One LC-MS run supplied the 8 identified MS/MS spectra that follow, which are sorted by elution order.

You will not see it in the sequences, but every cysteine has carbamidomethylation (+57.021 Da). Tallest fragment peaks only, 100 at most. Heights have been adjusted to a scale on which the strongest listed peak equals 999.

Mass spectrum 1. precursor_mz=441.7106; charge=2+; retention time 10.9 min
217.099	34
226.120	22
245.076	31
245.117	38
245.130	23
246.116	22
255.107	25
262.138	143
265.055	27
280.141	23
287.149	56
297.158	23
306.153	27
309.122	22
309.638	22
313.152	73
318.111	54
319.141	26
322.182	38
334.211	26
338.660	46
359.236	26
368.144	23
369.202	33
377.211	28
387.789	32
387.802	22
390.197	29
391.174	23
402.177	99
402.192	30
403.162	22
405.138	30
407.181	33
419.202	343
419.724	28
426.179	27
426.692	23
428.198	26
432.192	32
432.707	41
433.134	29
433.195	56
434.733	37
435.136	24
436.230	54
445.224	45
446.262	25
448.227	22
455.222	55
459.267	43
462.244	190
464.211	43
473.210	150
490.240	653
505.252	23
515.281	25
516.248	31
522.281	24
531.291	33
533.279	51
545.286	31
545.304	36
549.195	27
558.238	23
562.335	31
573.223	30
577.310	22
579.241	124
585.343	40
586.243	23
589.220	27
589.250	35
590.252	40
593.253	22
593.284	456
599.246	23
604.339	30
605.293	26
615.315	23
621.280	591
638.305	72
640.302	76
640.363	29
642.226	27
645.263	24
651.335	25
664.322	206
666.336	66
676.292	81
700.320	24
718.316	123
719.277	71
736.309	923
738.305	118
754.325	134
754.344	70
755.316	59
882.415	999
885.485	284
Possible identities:
- FRDAMDK [0.98]
Labelled peaks: [(245.117, "y2-NH3"), (262.138, "y2"), (287.149, "b2-NH3"), (318.111, "DAM internal"), (402.177, "b3-NH3"), (419.202, "b3"), (432.707, "prec-H2O++"), (433.195, "prec-NH3++"), (462.244, "a4"), (464.211, "y4"), (473.210, "b4-NH3"), (490.240, "b4"), (579.241, "y5"), (593.284, "a5"), (621.280, "b5"), (718.316, "y6-NH3"), (719.277, "b6-NH3"), (736.309, "b6"), (882.415, "prec")]

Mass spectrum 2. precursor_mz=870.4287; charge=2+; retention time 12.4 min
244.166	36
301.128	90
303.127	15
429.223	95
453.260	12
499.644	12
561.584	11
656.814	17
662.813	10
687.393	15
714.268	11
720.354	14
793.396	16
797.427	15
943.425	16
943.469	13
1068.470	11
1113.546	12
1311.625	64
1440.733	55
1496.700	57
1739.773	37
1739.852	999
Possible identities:
- YHKPTGLMTTHNDPK [0.90]
Labelled peaks: [(244.166, "y2"), (301.128, "b2"), (429.223, "b3"), (797.427, "b7"), (943.425, "y8"), (1113.546, "y10"), (1311.625, "y12"), (1496.700, "b13"), (1739.852, "prec")]

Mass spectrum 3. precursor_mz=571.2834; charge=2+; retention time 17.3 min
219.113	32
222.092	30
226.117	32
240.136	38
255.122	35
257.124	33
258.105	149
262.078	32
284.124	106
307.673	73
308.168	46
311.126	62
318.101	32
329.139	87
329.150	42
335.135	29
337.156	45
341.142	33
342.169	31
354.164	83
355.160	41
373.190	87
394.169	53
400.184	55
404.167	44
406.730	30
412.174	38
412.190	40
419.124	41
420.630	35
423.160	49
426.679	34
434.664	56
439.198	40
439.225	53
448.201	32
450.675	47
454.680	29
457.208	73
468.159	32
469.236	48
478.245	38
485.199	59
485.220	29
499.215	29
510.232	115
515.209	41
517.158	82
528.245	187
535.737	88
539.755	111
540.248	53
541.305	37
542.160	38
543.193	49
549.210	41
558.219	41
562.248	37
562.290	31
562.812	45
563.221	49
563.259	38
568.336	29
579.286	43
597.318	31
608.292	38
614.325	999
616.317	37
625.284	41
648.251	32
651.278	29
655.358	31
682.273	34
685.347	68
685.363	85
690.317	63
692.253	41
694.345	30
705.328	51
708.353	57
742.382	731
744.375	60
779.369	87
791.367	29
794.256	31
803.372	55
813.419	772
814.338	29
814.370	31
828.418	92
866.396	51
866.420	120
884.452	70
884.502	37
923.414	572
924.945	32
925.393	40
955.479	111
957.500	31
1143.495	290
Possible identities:
- GEAAAGAPGLGDR [0.99]
Labelled peaks: [(226.117, "GAP internal"), (258.105, "b3"), (329.150, "b4"), (400.184, "b5"), (439.198, "b6-H2O"), (457.208, "b6"), (478.245, "y11++"), (510.232, "b7-H2O"), (528.245, "b7"), (614.325, "y6"), (625.284, "b8"), (685.363, "y7"), (742.382, "y8"), (813.419, "y9"), (884.452, "y10"), (955.479, "y11")]
Likely co-fragmented peptide: AM(+15.99)GSAEEFQR, 2+, precursor 571.25. Ions: y4 579.286, b7 692.253, y6 779.369, y7 866.396, y8 923.414

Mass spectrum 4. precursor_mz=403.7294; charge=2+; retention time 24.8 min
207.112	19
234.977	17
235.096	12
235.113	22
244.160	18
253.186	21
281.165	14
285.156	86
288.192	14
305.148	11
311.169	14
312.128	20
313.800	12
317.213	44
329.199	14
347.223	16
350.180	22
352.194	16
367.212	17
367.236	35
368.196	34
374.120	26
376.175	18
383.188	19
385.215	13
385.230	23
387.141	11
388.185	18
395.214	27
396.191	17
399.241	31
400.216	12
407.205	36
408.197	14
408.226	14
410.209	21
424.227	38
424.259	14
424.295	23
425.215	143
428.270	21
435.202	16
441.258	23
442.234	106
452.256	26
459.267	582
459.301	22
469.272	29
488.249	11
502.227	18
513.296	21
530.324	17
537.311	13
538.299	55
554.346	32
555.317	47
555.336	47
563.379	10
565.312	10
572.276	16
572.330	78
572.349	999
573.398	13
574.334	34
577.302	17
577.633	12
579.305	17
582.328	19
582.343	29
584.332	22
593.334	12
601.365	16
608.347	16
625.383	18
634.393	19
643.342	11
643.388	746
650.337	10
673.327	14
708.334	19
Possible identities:
- YAIGNLR [0.90]
Labelled peaks: [(207.112, "a2"), (285.156, "IGN internal"), (385.215, "y3-NH3"), (395.214, "prec-NH3++"), (441.258, "y4-H2O"), (442.234, "y4-NH3"), (459.267, "y4"), (502.227, "b5-NH3"), (555.317, "y5-NH3"), (572.349, "y5"), (643.388, "y6")]

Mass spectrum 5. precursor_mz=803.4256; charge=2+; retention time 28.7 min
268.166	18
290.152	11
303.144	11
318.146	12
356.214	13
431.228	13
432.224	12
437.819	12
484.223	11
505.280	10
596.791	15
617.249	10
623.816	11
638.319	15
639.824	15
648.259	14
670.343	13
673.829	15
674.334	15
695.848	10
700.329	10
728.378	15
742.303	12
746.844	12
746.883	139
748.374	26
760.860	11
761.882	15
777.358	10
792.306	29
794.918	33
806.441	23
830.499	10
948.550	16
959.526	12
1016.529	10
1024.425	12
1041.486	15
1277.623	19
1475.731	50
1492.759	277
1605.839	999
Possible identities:
- IPGYTEDEKLEIAK [0.90]
Labelled peaks: [(268.166, "b3"), (318.146, "PGY internal"), (431.228, "b4"), (746.883, "y13++"), (794.918, "prec-NH3++"), (830.499, "y7"), (1475.731, "y13-NH3"), (1492.759, "y13"), (1605.839, "prec")]

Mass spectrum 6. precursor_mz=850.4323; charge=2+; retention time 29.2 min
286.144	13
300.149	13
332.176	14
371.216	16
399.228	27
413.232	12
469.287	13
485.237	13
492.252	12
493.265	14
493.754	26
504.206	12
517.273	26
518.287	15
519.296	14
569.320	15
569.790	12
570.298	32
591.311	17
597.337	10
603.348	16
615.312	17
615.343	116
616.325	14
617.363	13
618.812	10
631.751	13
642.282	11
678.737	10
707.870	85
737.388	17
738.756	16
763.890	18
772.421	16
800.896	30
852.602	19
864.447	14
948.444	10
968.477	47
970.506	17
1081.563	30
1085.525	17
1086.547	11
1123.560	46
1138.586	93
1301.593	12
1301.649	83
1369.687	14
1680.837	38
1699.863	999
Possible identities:
- VGELYGLSEHPSVAGGK [0.99]
Labelled peaks: [(286.144, "b3"), (399.228, "b4"), (518.287, "y6"), (569.790, "y12++"), (597.337, "y7-H2O"), (615.343, "y7"), (707.870, "y14++"), (763.890, "y15-NH3++"), (800.896, "y16++"), (968.477, "y10"), (1081.563, "y11"), (1085.525, "b10"), (1138.586, "y12"), (1301.649, "y13"), (1699.863, "prec")]

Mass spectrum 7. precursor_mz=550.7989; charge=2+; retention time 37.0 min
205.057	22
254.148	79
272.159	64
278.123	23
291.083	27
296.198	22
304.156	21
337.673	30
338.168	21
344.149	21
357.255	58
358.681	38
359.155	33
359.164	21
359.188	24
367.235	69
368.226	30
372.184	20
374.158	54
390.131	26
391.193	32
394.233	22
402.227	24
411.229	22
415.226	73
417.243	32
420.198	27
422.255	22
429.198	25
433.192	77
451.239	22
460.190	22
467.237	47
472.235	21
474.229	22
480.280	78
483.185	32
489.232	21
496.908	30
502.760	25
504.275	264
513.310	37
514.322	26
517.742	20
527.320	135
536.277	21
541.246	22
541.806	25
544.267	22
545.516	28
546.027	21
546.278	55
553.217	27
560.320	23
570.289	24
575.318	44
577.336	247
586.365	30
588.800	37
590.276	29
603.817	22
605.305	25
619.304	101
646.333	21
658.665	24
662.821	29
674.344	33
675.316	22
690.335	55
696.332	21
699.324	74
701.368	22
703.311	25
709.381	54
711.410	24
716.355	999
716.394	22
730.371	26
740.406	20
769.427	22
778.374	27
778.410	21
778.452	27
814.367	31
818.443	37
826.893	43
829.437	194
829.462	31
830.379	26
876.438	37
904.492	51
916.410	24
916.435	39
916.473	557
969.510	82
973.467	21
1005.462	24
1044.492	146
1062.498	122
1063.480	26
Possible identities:
- AISLPDLSER [0.99]
Labelled peaks: [(254.148, "b3-H2O"), (272.159, "b3"), (304.156, "y2"), (358.681, "y6++"), (367.235, "b4-H2O"), (391.193, "y3"), (415.226, "y7++"), (504.275, "y4"), (619.304, "y5"), (699.324, "y6-NH3"), (716.355, "y6"), (829.437, "y7"), (916.473, "y8")]
Likely co-fragmented peptide: SHHALGANSFIEDKDTGELR, 4+, precursor 550.02. Ions: y3 417.243, b4 433.192, b5 546.278, y6 690.335, y9 1062.498

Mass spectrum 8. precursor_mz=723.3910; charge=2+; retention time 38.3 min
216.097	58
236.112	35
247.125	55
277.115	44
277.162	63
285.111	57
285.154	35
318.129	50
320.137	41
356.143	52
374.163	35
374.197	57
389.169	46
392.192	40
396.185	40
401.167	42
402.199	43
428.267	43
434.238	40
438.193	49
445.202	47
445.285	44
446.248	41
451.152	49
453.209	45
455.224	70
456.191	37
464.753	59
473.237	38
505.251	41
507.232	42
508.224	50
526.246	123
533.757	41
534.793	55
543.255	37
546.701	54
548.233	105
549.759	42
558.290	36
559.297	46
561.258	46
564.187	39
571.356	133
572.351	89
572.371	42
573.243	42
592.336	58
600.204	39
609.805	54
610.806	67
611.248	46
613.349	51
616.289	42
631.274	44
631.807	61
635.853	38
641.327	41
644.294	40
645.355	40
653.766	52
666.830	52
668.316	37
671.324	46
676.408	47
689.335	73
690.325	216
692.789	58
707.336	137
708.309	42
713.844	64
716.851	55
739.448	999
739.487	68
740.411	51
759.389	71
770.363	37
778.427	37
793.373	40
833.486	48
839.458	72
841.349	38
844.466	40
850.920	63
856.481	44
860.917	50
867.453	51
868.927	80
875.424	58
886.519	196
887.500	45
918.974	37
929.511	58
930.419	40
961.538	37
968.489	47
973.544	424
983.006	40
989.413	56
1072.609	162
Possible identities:
- ASSQVSFPAPVLSR [0.90]
Labelled peaks: [(374.163, "b4"), (402.199, "SSQV internal"), (455.224, "b5-H2O"), (473.237, "b5"), (571.356, "y5"), (592.336, "y11-NH3++"), (635.853, "y12-NH3++"), (689.335, "b7-H2O"), (707.336, "b7"), (739.448, "y7"), (875.424, "b9"), (886.519, "y8"), (973.544, "y9"), (1072.609, "y10")]

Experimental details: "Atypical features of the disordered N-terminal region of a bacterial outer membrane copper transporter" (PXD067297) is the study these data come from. The biological source of the sample is Caulobacter vibrioides NA1000. Recorded for this sample: strain: NA1000; medium: PYE. Proteins were proteolysed with trypsin. Instrument: timsTOF Pro.